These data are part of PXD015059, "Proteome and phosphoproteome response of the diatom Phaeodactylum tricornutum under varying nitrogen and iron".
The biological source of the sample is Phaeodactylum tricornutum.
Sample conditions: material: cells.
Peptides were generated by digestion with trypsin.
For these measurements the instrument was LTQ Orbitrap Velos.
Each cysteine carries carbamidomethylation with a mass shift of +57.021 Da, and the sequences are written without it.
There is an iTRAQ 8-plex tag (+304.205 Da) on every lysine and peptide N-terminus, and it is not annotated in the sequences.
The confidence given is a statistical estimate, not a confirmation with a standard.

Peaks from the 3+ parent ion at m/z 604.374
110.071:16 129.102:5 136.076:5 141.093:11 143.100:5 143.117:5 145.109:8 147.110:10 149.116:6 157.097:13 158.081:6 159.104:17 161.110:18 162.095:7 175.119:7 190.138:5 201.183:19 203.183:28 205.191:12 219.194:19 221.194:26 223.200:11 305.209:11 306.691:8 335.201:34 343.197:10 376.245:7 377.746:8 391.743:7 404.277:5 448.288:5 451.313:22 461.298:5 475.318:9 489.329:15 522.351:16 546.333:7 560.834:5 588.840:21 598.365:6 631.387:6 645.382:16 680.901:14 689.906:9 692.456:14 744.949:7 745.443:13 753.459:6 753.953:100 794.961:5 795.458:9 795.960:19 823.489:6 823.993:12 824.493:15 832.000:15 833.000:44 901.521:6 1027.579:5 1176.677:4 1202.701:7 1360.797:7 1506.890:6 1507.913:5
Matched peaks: y1 +K 451.313, y2 +A 522.351, y4 +GI 692.456, b2 +GV 461.298, b9 1176.677, b9²⁺ 588.840, b10²⁺ +I 645.382, b11 +A 1360.797, b11²⁺ 680.901, prec-H2O³⁺ 598.365, cleaved tag 305.209
Leading candidate: GVFRGQGIGIAK
ID confidence: 90%
Next best: none close
Calculated mass: 1810.1039 Da; Bonds covered: 5 of 11; Taxon: Phaeodactylum tricornutum; Precursor neutral mass: 1810.100 Da